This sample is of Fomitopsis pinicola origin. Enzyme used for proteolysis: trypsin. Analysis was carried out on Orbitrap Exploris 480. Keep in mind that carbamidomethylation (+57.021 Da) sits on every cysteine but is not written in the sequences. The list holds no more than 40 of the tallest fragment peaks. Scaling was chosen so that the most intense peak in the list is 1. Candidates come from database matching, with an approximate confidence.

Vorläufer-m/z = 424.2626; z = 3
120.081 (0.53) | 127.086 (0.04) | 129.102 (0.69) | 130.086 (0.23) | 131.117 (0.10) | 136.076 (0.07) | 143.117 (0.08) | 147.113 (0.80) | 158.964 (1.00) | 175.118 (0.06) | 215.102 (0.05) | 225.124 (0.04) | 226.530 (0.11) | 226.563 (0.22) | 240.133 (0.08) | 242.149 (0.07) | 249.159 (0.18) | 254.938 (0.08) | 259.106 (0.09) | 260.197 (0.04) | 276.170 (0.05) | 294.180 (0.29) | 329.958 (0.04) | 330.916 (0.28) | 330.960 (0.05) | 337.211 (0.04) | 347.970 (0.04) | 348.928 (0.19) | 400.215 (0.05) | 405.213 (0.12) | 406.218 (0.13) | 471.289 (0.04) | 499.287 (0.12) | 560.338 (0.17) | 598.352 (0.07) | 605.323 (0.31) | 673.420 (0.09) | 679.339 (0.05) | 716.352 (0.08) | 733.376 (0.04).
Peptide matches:
* GKDVVVLGVEKK [very likely, 90%]
Theoretical neutral mass: 1269.7656 Da | Matched intensity: 34% | Backbone bonds with an ion: 5 of 11 | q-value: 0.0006 | Measured neutral mass: 1269.766 Da
Matched peaks:
y(1)+: 147.113
y(5)+: 560.338
y(6)+: 673.420
y(6)++: 337.211
b(4)+: 400.215
b(5)+: 499.287
b(6)+: 598.352
y(1)-H2O+: 129.102
y(1)-NH3+: 130.086
a(5)+: 471.289